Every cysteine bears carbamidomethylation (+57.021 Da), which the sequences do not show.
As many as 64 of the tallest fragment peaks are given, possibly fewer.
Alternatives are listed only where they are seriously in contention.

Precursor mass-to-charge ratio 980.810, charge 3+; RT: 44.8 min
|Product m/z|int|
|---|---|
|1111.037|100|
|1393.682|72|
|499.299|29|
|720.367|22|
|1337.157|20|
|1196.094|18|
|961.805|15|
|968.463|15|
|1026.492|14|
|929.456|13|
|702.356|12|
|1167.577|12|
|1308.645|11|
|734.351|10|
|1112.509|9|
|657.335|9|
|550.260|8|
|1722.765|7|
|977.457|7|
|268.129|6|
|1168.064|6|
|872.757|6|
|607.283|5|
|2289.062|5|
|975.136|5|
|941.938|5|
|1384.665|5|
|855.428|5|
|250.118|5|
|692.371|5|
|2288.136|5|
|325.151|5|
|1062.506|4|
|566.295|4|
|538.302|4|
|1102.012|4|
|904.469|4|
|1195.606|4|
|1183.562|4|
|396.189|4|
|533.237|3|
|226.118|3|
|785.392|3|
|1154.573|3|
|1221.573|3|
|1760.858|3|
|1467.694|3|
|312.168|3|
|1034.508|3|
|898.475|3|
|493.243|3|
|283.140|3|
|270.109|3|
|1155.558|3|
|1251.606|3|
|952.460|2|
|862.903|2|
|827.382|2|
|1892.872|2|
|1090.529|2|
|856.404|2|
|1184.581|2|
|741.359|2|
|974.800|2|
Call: GPP(ox)GPQGLPGLAGTAGEP(ox)GRDGNPGSDGLPGR
Probability correct: 0.40
Measured neutral mass: 2939.408 Da
Peak assignments: int. PQ (226.118), b3-H2O (250.118), b3 (268.129), int. GPQ (283.140), y3-NH3 (312.168), b4 (325.151), int. P(ox)GPQ (396.189), int. PP(ox)GPQ (493.243), y5 (499.299), b6-NH3 (533.237), b6 (550.260), int. P(ox)GPQGL (566.295), b7 (607.283), a8 (692.371), b8-H2O (702.356), b8 (720.367), y15(2+) (734.351), y8-NH3 (741.359), y17(2+) (827.382), y9 (855.428), y18(2+) (862.903), y30(3+) (929.456), y20(2+) (941.938), y31(3+) (961.805), p-H2O(3+) (974.800), p-NH3(3+) (975.136), y21(2+) (977.457), y11 (1026.492), y23(2+) (1062.506), y24(2+) (1111.037), y25(2+) (1167.577), y26(2+) (1196.094), b27(2+) (1221.573), y27-NH3(2+) (1251.606), y28(2+) (1308.645), y29(2+) (1337.157), y30-H2O(2+) (1384.665), y30(2+) (1393.682), y15 (1467.694)

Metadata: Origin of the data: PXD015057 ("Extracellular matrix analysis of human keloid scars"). The origin of the sample is Homo sapiens. The sample: material: dermis (de-epithelialized skin); extract: 4 M guanidine hydrochloride (integral ECM fraction). The digestion used trypsin. The measurements were made on Q Exactive.